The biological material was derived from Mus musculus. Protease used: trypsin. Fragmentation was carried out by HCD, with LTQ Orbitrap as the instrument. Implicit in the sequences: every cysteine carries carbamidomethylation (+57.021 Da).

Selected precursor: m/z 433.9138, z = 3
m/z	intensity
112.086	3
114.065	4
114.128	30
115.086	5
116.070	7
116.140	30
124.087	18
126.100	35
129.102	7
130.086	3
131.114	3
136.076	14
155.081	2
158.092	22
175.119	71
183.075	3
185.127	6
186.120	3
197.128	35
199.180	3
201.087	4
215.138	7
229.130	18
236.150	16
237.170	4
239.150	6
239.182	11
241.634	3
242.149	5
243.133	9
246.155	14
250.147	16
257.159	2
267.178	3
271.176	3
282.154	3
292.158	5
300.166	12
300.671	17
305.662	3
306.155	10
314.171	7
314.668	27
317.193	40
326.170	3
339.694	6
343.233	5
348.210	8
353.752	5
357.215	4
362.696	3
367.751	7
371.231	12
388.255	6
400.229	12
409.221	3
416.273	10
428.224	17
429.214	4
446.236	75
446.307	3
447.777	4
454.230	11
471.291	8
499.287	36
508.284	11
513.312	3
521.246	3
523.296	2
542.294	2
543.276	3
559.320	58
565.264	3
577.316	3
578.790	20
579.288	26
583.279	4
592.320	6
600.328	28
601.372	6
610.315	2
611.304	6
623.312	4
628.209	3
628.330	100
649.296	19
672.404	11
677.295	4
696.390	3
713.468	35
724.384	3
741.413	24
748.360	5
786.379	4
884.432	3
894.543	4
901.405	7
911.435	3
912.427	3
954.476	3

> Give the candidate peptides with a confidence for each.
[+28.0313]-GK[+28.0313]EQELLEAAR
How sure: highly likely

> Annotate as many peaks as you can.
112.086: immonium R-NH3
158.092: y1-NH3
175.119: y1
183.075: int. EA-H2O
186.120: b3(2+)
201.087: int. EA
215.138: int. EL-CO
229.130: y2-NH3
241.634: b4-NH3(2+)
243.133: int. EL
246.155: y2
250.147: b4(2+)
300.166: y3-NH3
305.662: b5-H2O(2+)
306.155: b5-NH3(2+)
314.171: int. LEA
314.668: b5(2+)
317.193: y3
343.233: a3
362.696: b6-NH3(2+)
371.231: b3
428.224: y4-H2O
446.236: y4
471.291: a4
499.287: b4
542.294: y5-NH3
543.276: int. K[+28.0313]EQE
559.320: y5
610.315: b5-H2O
611.304: b5-NH3
628.330: b5
672.404: y6
724.384: b6-NH3
741.413: b6

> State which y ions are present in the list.
y1, y2, y3, y4, y5 and y6.

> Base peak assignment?
m/z 628.330: b5, the first 5 residues (GKEQE), charge 1+.

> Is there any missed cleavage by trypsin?
Count: 0.